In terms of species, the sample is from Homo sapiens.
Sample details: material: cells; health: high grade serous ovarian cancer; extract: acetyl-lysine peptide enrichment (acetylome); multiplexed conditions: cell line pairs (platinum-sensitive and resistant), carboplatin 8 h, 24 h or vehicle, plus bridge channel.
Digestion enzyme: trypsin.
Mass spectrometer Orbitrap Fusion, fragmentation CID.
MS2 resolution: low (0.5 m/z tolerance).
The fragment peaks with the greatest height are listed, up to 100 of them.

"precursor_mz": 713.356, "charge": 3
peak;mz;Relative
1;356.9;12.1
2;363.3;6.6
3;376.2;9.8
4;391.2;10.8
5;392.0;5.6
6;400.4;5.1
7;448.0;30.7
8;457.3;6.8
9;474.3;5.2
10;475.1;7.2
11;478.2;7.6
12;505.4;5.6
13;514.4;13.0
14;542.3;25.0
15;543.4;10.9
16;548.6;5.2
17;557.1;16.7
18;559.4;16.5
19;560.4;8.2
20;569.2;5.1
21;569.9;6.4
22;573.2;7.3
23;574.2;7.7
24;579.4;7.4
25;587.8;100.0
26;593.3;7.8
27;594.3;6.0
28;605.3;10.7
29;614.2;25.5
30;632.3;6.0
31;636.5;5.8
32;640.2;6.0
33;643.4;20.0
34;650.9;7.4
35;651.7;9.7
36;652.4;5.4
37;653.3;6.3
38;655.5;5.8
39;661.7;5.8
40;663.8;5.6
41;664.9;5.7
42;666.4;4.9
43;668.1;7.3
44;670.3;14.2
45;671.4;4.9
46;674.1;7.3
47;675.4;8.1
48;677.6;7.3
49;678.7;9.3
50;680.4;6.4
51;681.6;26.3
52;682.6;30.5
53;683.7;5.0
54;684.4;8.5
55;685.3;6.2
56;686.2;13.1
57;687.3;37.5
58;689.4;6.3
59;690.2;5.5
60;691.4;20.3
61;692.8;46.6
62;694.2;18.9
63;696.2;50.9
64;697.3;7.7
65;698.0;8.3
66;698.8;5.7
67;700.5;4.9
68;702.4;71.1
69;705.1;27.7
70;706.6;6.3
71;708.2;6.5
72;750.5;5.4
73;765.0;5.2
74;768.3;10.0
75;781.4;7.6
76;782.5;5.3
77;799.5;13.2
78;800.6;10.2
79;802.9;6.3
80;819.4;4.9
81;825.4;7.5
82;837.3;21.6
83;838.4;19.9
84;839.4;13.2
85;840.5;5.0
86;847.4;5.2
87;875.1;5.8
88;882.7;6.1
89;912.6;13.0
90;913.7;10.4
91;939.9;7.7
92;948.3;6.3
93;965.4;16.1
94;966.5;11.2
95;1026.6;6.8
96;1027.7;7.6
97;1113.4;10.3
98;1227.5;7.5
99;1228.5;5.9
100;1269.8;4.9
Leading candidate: [+229.1629]-QAIK[+42.0106]SLNFQEDDDTSR
Match probability: 0.99
Calculated monoisotopic mass: 2137.0490 Da
Bond coverage: 10 of 15
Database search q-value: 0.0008
Species: Homo sapiens
Ions assigned:
363.3  y3+
478.2  y4+
593.3  y5+
837.3  y7+
965.4  y8+
557.1  y9++
614.2  y10++
670.3  y11++
542.3  b3+
356.9  b4++
799.5  b5+
912.6  b6+
1026.6  b7+
587.8  b8++
651.7  b9++
684.4  a4+
543.4  b3+ 13C
966.5  y8+ 13C